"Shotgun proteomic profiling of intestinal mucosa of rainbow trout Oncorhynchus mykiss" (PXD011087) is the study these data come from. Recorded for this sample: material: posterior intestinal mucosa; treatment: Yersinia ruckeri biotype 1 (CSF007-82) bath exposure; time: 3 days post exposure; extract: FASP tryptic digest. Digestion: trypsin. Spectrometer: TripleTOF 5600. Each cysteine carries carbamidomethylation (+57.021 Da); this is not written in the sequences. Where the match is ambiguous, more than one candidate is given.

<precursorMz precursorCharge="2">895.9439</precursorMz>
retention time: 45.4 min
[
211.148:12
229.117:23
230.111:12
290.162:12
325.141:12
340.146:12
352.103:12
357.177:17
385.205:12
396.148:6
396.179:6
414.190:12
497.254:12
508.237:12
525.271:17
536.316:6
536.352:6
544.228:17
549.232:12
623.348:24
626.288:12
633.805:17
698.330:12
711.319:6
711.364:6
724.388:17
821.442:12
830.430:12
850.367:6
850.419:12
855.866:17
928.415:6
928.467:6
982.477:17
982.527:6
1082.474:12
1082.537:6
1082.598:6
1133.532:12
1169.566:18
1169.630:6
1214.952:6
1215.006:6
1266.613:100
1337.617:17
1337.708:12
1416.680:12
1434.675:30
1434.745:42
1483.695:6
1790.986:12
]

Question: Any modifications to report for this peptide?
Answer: The answer is no.

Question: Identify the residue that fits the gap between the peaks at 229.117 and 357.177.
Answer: A gap of 128.060 fits glutamine (Q), residue mass 128.059.

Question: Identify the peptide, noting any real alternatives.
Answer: {"LDQPAPSTQETSFIEK": 0.99}

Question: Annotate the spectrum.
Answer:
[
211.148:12 [none]
229.117:23 [b2]
230.111:12 [none]
290.162:12 [none]
325.141:12 [none]
340.146:12 [b3-17]
352.103:12 [none]
357.177:17 [b3]
385.205:12 [none]
396.148:6 [none]
396.179:6 [none]
414.190:12 [none]
497.254:12 [none]
508.237:12 [b5-17]
525.271:17 [b5]
536.316:6 [y4]
536.352:6 [none]
544.228:17 [none]
549.232:12 [none]
623.348:24 [y5]
626.288:12 [none]
633.805:17 [y11^2]
698.330:12 [none]
711.319:6 [none]
711.364:6 [none]
724.388:17 [y6]
821.442:12 [none]
830.430:12 [none]
850.367:6 [none]
850.419:12 [none]
855.866:17 [none]
928.415:6 [none]
928.467:6 [none]
982.477:17 [none]
982.527:6 [none]
1082.474:12 [none]
1082.537:6 [y9]
1082.598:6 [none]
1133.532:12 [none]
1169.566:18 [y10]
1169.630:6 [none]
1214.952:6 [none]
1215.006:6 [none]
1266.613:100 [y11]
1337.617:17 [none]
1337.708:12 [none]
1416.680:12 [y13-18]
1434.675:30 [none]
1434.745:42 [none]
1483.695:6 [none]
1790.986:12 [none]
]

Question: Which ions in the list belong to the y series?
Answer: y4, y5, y6, y9, y10 and y11.

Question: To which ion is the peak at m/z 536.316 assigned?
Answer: Peak m/z 536.316 -> y4: the last 4 residues (FIEK), charge 1+.

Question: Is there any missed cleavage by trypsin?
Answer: No missed sites.